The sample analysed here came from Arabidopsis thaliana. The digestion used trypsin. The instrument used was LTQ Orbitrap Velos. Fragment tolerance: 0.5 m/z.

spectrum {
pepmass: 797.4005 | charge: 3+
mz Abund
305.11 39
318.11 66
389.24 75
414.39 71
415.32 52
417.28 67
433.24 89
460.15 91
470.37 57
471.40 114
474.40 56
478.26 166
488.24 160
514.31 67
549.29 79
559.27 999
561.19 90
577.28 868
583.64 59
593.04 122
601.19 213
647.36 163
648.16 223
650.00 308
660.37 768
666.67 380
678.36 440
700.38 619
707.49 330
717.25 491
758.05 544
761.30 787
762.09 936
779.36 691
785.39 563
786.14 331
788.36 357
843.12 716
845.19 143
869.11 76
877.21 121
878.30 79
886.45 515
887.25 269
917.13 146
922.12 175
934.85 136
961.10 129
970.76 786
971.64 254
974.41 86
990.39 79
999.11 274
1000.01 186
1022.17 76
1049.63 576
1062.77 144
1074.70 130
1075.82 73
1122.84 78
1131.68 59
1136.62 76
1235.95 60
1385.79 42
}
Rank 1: EYTGPASAVTN[Deamidated]NNIQDKDKPVK - possible; or EYTGPASAVTNN[Deamidated]NIQDKDKPVK - unlikely; or EYTGPASAVTNNNIQ[Deamidated]DKDKPVK - unlikely; or EYTGPASAVTNNN[Deamidated]IQDKDKPVK - unlikely
These differ only in where the modification sits.
Precursor neutral mass: 2389.180 Da
Annotated peaks for the first candidate: {"471.40": "y4", "593.04": "y10++", "650.00": "y11++ +N", "707.49": "y12++ +N[Deamidated]", "758.05": "y13++ +T", "843.12": "y15++ +AV", "886.45": "y16++ +S", "922.12": "y17++ +A", "970.76": "y18++ +P", "647.36": "y18+++", "999.11": "y19++ +G", "666.67": "y19+++", "1049.63": "y20++ +T", "700.38": "y20+++", "717.25": "b14++", "433.24": "b4-H2O", "601.19": "b6-H2O"}